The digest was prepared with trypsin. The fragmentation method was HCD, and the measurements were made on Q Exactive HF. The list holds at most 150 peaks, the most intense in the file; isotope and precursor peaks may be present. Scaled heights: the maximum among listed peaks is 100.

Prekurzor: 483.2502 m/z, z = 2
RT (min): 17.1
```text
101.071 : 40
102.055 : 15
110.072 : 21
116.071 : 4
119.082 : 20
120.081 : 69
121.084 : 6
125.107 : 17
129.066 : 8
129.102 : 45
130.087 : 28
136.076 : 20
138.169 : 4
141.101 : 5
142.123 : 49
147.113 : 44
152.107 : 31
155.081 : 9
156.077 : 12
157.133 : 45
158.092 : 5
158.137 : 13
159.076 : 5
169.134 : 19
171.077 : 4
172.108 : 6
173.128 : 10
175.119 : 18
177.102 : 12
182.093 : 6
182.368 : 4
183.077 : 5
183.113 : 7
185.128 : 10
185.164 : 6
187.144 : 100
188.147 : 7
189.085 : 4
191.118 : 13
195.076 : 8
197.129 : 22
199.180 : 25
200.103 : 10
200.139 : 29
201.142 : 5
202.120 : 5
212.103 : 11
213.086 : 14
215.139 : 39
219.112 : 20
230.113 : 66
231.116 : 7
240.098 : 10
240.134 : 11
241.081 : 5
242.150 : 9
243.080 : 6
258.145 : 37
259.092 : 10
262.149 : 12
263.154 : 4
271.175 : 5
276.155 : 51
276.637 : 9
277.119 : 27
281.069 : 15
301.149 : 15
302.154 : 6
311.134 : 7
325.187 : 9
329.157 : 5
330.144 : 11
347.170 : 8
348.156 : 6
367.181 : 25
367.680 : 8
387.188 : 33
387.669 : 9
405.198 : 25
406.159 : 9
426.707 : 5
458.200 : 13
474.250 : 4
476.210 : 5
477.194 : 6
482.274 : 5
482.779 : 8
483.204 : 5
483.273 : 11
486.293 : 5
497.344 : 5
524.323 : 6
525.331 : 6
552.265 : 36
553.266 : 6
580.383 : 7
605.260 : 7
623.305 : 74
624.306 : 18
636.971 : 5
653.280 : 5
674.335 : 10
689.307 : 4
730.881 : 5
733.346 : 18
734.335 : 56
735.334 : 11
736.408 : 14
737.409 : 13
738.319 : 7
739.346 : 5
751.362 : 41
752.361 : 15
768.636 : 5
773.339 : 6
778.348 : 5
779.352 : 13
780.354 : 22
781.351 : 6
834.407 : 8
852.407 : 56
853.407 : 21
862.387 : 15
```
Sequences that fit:
- LTQAFEEK: 99%
Theoretical neutral mass: 964.4866 Da; Matched intensity: 61%; Bond coverage: 7 of 7; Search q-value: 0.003; Order not fixed by the main ion series: none
Fragment ions:
m/z 101.071: immonium Q
m/z 102.055: immonium E
m/z 120.081: immonium F
m/z 121.084: immonium F 13C
m/z 129.102: y1-H2O
m/z 130.087: y1-NH3
m/z 147.113: y1
m/z 172.108: internal QA-CO
m/z 187.144: a2
m/z 188.147: a2 13C
m/z 191.118: internal AF-CO
m/z 197.129: b2-H2O
m/z 200.103: internal QA
m/z 202.120: internal TQ-CO
m/z 212.103: internal TQ-H2O
m/z 215.139: b2
m/z 219.112: internal AF
m/z 230.113: internal TQ
m/z 231.116: internal TQ 13C
m/z 241.081: internal EE-H2O
m/z 258.145: y2-H2O
m/z 259.092: internal EE
m/z 276.155: y2
m/z 276.637: y4++
m/z 277.119: internal FE
m/z 301.149: internal TQA
m/z 302.154: internal TQA 13C
m/z 325.187: b3-H2O
m/z 330.144: internal AFE-H2O
m/z 347.170: internal QAF
m/z 348.156: internal AFE
m/z 367.181: y6-H2O++
m/z 367.680: y6-H2O++ 13C
m/z 387.188: y3-H2O
m/z 405.198: y3
m/z 406.159: internal FEE
m/z 426.707: y7++
m/z 476.210: internal QAFE
m/z 477.194: internal AFEE
m/z 552.265: y4
m/z 553.266: y4 13C
m/z 623.305: y5
m/z 624.306: y5 13C
m/z 733.346: y6-H2O
m/z 734.335: y6-NH3
m/z 735.334: y6-NH3 13C
m/z 751.362: y6
m/z 752.361: y6 13C
m/z 852.407: y7
m/z 853.407: y7 13C